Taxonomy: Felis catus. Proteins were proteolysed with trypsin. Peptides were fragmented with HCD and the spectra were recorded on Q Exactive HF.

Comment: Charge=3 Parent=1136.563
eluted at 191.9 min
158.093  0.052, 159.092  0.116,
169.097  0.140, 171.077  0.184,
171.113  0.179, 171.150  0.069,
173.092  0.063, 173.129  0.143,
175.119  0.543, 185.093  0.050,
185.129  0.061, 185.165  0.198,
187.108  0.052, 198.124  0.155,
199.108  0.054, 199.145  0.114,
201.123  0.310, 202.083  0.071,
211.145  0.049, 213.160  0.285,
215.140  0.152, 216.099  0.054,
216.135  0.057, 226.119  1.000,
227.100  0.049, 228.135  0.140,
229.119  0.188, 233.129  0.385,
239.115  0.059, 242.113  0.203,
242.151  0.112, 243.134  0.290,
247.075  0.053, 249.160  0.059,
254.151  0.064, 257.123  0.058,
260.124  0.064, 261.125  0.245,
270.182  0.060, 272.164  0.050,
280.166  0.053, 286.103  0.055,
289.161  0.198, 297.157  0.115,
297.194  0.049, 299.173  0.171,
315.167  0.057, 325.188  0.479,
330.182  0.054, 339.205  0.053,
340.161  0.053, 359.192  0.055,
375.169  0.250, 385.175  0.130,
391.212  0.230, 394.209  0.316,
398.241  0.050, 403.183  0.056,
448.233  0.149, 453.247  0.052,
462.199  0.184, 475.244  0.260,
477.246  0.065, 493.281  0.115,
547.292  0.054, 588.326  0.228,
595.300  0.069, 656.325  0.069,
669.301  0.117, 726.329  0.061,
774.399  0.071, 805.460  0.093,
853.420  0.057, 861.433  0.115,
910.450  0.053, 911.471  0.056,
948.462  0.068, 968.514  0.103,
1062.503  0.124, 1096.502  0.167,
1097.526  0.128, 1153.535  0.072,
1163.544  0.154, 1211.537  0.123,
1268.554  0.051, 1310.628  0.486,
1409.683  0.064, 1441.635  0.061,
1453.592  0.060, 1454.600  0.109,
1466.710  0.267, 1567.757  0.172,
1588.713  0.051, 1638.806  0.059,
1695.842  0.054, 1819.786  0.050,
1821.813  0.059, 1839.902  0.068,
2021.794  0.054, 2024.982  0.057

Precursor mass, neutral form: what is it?
Using (m/z − 1.00728) × 3, the mass is 3406.667 Da.

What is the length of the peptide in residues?
The peptide has 33 residues.

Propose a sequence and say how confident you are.
* VIINAATLTGAMDIALGSGATGVFTNSSWLWNR	strong, 90%

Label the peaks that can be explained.
- y1, 175.119
- y2, 289.161
- y3, 475.244
- y4, 588.326
- y5, 774.399
- y6, 861.433
- y7, 948.462
- y8, 1062.503
- y9, 1163.544
- y10, 1310.628
- y11, 1409.683
- y12, 1466.710
- y13, 1567.757
- y14, 1638.806
- y15, 1695.842
- y17, 1839.902
- b2, 213.160
- y1-NH3, 158.093
- a2, 185.165
- int GSG, 202.083
- int SGA, 216.099
- int ALG, 242.151
- int NAA, 257.123
- int INA, 299.173
- int LGSG, 315.167
- imm. W, 159.092